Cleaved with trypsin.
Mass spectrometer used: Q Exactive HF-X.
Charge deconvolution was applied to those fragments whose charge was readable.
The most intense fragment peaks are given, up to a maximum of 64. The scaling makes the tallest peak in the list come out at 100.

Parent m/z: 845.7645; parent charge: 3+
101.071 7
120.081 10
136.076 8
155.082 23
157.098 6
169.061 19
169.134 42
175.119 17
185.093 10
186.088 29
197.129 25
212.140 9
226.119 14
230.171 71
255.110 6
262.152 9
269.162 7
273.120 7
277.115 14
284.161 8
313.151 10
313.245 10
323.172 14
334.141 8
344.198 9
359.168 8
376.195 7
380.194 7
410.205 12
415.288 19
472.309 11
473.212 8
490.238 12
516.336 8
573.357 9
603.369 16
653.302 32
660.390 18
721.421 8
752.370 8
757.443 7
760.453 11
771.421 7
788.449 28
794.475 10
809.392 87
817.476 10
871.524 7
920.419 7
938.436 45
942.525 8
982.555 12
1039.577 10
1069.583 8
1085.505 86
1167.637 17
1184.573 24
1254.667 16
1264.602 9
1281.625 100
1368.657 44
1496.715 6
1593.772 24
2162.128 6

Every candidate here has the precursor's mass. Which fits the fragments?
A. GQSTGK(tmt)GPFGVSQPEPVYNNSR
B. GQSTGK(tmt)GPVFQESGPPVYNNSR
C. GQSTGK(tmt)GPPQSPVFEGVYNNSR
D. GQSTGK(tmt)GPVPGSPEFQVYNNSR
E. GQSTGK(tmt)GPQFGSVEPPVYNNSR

The answer is C. Matched b and y ions per candidate: 12 for A, 12 for B, 22 for C, 12 for D and 12 for E.

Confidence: firm
What each peak is:
mz,ion
175.12,y1
262.15,y2
376.20,y3
490.24,y4
653.30,y5
752.37,y6
809.39,y7
938.44,y8
1085.51,y9
1184.57,y10
1281.63,y11
1368.66,y12
1496.72,y13
1593.77,y14
2162.13,y18
186.09,b2
273.12,b3
788.45,b6
942.53,b8
1039.58,b9
1167.64,b10
1254.67,b11
359.17,y3-NH3
473.21,y4-NH3
920.42,y8-H2O
1264.60,y11-NH3
169.06,b2-NH3
255.11,b3-H2O
771.42,b6-NH3
760.45,a6
155.08,int. GP
157.10,int. GV
169.13,int. PV-CO
185.09,int. SP
197.13,int. PV
226.12,int. PQ
284.16,int. SPV
313.15,int. PQS
323.17,int. PPQ
334.14,int. FEG
344.20,int. PVF
380.19,int. GPPQ
410.21,int. PPQS
415.29,int. GK(tmt)
472.31,int. GK(tmt)G
516.34,int. TGK(tmt)
573.36,int. TGK(tmt)G
603.37,int. STGK(tmt)
101.07,immonium Q
120.08,immonium F
136.08,immonium Y
230.17,intact tag